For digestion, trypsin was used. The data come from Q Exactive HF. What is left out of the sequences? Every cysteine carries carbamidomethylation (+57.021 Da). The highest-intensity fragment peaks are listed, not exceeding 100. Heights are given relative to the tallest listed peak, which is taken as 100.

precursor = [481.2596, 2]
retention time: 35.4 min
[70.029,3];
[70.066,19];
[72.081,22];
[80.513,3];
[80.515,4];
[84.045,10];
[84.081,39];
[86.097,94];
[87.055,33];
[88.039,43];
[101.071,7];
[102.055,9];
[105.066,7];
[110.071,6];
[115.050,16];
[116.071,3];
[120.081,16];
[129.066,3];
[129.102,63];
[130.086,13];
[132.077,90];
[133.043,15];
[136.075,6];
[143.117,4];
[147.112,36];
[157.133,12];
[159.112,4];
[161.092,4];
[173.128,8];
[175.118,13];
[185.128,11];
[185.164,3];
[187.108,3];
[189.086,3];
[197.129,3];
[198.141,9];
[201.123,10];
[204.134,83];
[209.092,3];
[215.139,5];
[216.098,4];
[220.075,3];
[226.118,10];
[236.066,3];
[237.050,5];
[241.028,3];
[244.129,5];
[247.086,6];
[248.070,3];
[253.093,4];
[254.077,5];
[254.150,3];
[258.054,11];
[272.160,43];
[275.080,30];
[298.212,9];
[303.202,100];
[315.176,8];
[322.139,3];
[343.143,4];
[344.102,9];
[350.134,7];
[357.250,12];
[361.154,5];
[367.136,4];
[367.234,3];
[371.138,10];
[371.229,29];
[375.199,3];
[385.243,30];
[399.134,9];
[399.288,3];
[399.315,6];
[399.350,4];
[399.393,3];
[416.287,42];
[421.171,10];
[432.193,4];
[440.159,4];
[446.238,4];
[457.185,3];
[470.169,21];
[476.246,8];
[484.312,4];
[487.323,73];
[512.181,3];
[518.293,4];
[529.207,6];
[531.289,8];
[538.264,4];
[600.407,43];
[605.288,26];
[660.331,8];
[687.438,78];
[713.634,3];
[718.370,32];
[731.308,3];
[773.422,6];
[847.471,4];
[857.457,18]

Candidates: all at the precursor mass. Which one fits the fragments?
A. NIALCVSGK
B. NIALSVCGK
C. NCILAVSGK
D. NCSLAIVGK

Candidate D. b and y ions with a match: 3 for A, 3 for B, 5 for C and 9 for D.

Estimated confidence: 0.99
Annotated peaks: 72.081 -> imm. V; 84.081 -> imm. K-NH3; 86.097 -> imm. L/I; 87.055 -> a1; 129.102 -> y1-H2O; 130.086 -> y1-NH3; 133.043 -> imm. C(cam); 147.112 -> y1; 157.133 -> LA-CO internal; 173.128 -> SL-CO internal; 185.128 -> LA internal; 187.108 -> y2-NH3; 201.123 -> SL internal; 204.134 -> y2; 220.075 -> CS-CO internal; 247.086 -> a2; 248.070 -> CS internal; 254.150 -> SLA-H2O internal; 258.054 -> b2-NH3; 272.160 -> SLA internal; 275.080 -> b2; 298.212 -> LAI internal; 303.202 -> y3; 343.143 -> CSL-H2O internal; 344.102 -> b3-H2O; 361.154 -> CSL internal; 385.243 -> SLAI internal; 416.287 -> y4; 432.193 -> CSLA internal; 457.185 -> b4-H2O; 487.323 -> y5; 529.207 -> b5-NH3; 600.407 -> y6; 687.438 -> y7; 847.471 -> y8